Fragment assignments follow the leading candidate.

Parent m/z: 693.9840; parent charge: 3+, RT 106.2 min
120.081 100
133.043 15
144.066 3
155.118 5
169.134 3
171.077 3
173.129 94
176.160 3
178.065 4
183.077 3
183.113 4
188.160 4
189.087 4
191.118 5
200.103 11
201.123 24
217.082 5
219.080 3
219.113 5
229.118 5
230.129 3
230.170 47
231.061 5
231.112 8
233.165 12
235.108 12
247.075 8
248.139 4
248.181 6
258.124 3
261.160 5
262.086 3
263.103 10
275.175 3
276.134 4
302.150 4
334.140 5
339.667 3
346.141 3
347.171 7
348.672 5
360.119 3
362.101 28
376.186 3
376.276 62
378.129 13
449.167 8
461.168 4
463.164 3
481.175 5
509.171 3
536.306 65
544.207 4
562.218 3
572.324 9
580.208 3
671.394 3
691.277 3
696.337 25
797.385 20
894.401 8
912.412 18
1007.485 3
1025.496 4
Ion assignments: 376.28 = y1 +K[TMT6plex]; 536.31 = y2 +C[Carbamidomethyl]; 696.34 = y3 +C[Carbamidomethyl]; 348.67 = y3(2+); 797.39 = y4 +T; 912.41 = y5 +D; 1025.50 = y6 +L; 201.12 = b2 +TV; 562.22 = b5 +MDD; 894.40 = y5-H2O; 1007.49 = y6-H2O; 183.11 = b2-H2O; 544.21 = b5-H2O; 691.28 = b6-H2O; 173.13 = a2; 189.09 = DT-CO internal; 191.12 = FA-CO internal; 200.10 = AQ internal; 217.08 = DT internal; 219.08 = MD-CO internal; 219.11 = FA internal; 229.12 = LD internal; 231.06 = DD internal; 233.17 = FL-CO internal; 235.11 = DF-CO internal; 247.08 = MD internal; 248.14 = QF-CO internal; 261.16 = FL internal; 262.09 = TC[Carbamidomethyl] internal; 263.10 = DF internal; 276.13 = QF internal; 334.14 = DFA internal; 346.14 = VMD internal; 347.17 = FAQ internal; 362.10 = MDD internal; 376.19 = FLD internal; 378.13 = DDF internal; 449.17 = DDFA internal; 461.17 = VMDD internal; 509.17 = MDDF internal; 120.08 = Imm-F; 133.04 = Imm-C(cam); 230.17 = intact tag
Suggested sequence: TVMDDFAQFLDTC[Carbamidomethyl]C[Carbamidomethyl]K[TMT6plex] [almost certain, 99%]
PTMs: carbamidomethylation on C13, carbamidomethylation on C14 and a TMT 6/10/11-plex tag on K15; Formula: C86[13C]4H139N20[15N]O29S3; Theoretical neutral mass: 2078.9314 Da; Mass error: -0.6 ppm; Share of listed intensity explained: 89%; Backbone bonds with an ion: 8 of 14; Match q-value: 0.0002; Neutral mass: 2078.930 Da; Stretches of unproven order: T1-V2, M3-D5, F6-F9

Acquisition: Origin (species): Mus musculus. The sample: material: liver. Protein digestion was performed with trypsin. The mass spectrometer used for acquisition was Q Exactive HF.